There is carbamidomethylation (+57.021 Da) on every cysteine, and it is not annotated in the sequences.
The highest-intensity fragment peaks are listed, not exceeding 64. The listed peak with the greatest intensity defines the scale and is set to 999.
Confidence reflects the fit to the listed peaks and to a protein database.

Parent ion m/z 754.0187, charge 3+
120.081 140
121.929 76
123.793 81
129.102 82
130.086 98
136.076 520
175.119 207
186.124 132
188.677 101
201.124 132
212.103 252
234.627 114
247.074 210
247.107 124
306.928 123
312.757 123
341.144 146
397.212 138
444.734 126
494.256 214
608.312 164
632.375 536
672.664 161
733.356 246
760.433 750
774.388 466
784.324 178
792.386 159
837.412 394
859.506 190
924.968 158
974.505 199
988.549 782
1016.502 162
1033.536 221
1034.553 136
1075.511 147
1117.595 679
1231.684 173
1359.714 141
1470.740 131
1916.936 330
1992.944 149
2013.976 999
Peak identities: y1 +R = 175.119; y5 = 632.375; y6 +Q = 760.433; y7 +V = 859.506; y8 +E = 988.549; y9 +E = 1117.595; y11 +EL = 1359.714; y14^2 +GQE = 837.412; y16 +NE = 1916.936; y17 +P = 2013.976; b2 +MD = 247.074; y12-H2O = 1470.740; int(PN) = 212.103; int(PNE) = 341.144
Sequence: MDPNEGQEELEEVQSELKR
Confidence in the match: 99%
Mods: none
Monoisotopic mass: 2259.0325 Da
Mass error: +0.8 ppm
Matched intensity: 53%
Bond coverage: 10 of 18
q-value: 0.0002
Observed mass: 2259.034 Da
Order not shown by the fragments: M1-D2, N4-E5, G6-E8, E9-L10, S15-K18

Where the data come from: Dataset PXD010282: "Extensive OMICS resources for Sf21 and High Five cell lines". Organisms in this study: Spodoptera frugiperda and Trichoplusia ni. Recorded for this sample: strain: High Five; material: cells; extract: tryptic peptides, high pH reversed-phase prefractionated; method: MaxQuant Andromeda peak list, HCD FTMS. enzyme=trypsin. Fragment m/z values are singly charged equivalents where a charge could be assigned, and as recorded otherwise.